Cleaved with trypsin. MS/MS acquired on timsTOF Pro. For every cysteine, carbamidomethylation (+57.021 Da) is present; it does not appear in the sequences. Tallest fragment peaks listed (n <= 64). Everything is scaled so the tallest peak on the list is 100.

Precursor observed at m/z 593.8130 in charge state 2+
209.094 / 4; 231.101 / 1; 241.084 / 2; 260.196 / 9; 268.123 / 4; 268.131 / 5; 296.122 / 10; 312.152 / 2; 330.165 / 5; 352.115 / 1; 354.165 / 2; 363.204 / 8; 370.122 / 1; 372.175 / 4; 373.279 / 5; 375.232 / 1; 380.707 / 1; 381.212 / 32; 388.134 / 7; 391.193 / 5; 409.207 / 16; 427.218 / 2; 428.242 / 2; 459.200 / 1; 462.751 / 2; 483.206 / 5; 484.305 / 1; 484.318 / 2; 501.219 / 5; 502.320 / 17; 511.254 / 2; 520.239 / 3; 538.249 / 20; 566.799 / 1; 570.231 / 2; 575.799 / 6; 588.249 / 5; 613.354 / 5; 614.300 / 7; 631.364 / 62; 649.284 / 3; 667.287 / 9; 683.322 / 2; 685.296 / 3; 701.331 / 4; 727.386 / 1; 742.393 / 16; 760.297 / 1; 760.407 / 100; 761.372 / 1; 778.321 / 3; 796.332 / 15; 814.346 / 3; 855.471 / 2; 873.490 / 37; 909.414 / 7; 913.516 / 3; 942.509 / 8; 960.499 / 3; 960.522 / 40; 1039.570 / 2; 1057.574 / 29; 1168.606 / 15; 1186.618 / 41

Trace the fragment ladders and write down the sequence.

Neutral mass 1185.611 Da (precursor m/z 593.8130, 2+).

The y series is read from the C-terminus and starts from water plus a proton (19.018):
y2 260.196: +241.178 = possibly K + L/I
y3 373.279: +113.083 = L/I
y4 502.320: +129.041 = E
y5 631.364: +129.044 = E
y6 760.407: +129.043 = E
y7 873.490: +113.083 = L/I
y8 960.522: +87.032 = S
y9 1057.574: +97.052 = P
Intact peptide (MH+) less the final y ion: 129.04 = E

b fragments, read from the N-terminus, starting with one proton (1.007):
b(n) 427.218: +426.211 = a gap of unknown composition
b(n) 685.296: +258.078 = perhaps E + E
b(n) 814.346: +129.050 = E
Taking water and the last b ion from MH+ leaves 354.26 = a gap of unknown composition

Putting the steps together: EPSLEEEL[241.178 Da]. This is not a full sequence. Each L may be isoleucine.

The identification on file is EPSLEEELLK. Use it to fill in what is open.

The gap of 241.178 is LK, calculated 241.179.
Calculated mass 1185.613 Da; observed 1185.611 Da.

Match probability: 99%
Interpreted peaks: [(760.407, "y6"), (631.364, "y5"), (1186.618, "p"), (960.522, "y8"), (873.490, "y7"), (1057.574, "y9"), (538.249, "b5-H2O"), (502.320, "y4"), (742.393, "y6-H2O"), (409.207, "b4-H2O"), (796.332, "b7-H2O"), (296.122, "b3-H2O"), (260.196, "y2"), (667.287, "b6-H2O"), (942.509, "y8-H2O"), (909.414, "b8-H2O"), (388.134, "int(EEE)"), (330.165, "int(SLE)"), (613.354, "y5-H2O"), (501.219, "int(LEEE)"), (373.279, "y3"), (372.175, "int(LEE)"), (209.094, "b2-H2O"), (814.346, "b7"), (685.296, "b6"), (855.471, "y7-H2O"), (1039.570, "y9-H2O"), (427.218, "b4"), (428.242, "y7-H2O^2"), (354.165, "int(LEE-H2O)"), (312.152, "int(SLE-H2O)"), (370.122, "int(EEE-H2O)"), (380.707, "y6^2")]